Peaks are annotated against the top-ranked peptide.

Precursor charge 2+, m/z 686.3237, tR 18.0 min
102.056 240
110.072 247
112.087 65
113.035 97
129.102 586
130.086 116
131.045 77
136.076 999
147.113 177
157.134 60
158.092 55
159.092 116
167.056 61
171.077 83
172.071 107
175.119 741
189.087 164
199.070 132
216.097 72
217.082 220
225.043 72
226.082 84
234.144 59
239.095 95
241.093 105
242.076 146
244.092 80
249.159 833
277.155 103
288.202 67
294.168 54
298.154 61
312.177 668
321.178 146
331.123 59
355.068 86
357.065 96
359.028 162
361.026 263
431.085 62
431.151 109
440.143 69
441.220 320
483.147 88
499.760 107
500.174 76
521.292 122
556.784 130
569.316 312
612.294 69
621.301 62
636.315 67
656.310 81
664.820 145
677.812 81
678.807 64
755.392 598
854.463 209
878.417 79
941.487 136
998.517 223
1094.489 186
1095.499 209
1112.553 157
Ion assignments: imm. E = 102.056; imm. H = 110.072; imm. R-NH3 = 112.087; b1 = 131.045; y1-NH3 = 158.092; imm. W = 159.092; internal NG = 172.071; y1 = 175.119; internal EN-CO = 216.097; internal EN-H2O = 226.082; b2-H2O = 242.076; internal EN = 244.092; y2-H2O = 294.168; y2 = 312.177; b4 = 431.151; y3 = 441.220; y8 2+ = 499.760; b5-H2O = 500.174; y9 2+ = 556.784; y4 = 569.316; y10-H2O 2+ = 612.294; y10 2+ = 621.301; precursor-NH3 2+ = 677.812; y5 = 755.392; y6 = 854.463; y7 = 941.487; y8 = 998.517; y9 = 1112.553
Sequences that fit: {"(carb)-SENGSVWKEHR": "99%"}
Elemental formula: C57H86N20O20
Precursor mass error: +0.1 ppm
Explained intensity: 47%
Cleavages seen: 10 of 10
Source protein: Ankyrin-1 (ANK1, P16157)
Order not shown by the fragments: none

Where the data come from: The sample derives from Homo sapiens. Conditions of this sample: material: lung tissue; clinical group: adjacent non-tumor lung; method: label-free LC-MS/MS, Q Exactive, basic reversed-phase fractionation; fraction: bRPLC fraction 12. Cleavage enzyme: trypsin. Fragmented by HCD.